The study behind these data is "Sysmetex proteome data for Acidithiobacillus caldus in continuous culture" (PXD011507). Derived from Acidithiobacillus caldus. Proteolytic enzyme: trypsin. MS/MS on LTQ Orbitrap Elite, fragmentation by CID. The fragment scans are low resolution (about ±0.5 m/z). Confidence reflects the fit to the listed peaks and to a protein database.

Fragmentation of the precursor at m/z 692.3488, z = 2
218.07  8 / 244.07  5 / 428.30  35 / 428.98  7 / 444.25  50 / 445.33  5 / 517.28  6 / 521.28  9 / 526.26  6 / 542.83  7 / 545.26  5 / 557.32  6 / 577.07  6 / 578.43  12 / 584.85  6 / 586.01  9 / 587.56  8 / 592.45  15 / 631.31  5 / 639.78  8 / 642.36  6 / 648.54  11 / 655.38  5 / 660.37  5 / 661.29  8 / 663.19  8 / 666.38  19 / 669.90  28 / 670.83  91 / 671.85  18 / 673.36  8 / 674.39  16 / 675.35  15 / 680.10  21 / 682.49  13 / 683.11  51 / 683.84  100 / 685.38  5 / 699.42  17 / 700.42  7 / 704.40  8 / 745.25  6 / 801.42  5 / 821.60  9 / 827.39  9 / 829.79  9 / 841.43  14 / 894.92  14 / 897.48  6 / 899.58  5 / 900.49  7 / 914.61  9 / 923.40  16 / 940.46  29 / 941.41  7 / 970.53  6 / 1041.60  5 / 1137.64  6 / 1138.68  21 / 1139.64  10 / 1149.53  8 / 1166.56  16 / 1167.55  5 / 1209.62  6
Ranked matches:
1. (carb)-GLEAEHFIPEAK, 75%
2. other, 25%
Precursor neutral mass: 1382.683 Da
Matched peaks: y2 at 218.07, y4 at 444.25, y4 isotope at 445.33, y9^2+ at 521.28, b5-NH3 at 526.26, y5 at 557.32, y10^2+ at 586.01, y11^2+ at 642.36, parent-H2O^2+ at 683.84, y6 at 704.40, b7 at 827.39, y7 at 841.43, b8 at 940.46, b8 isotope at 941.41, y8 at 970.53, y9 at 1041.60, b10-NH3 at 1149.53, b10 at 1166.56, b10 isotope at 1167.55, a11 at 1209.62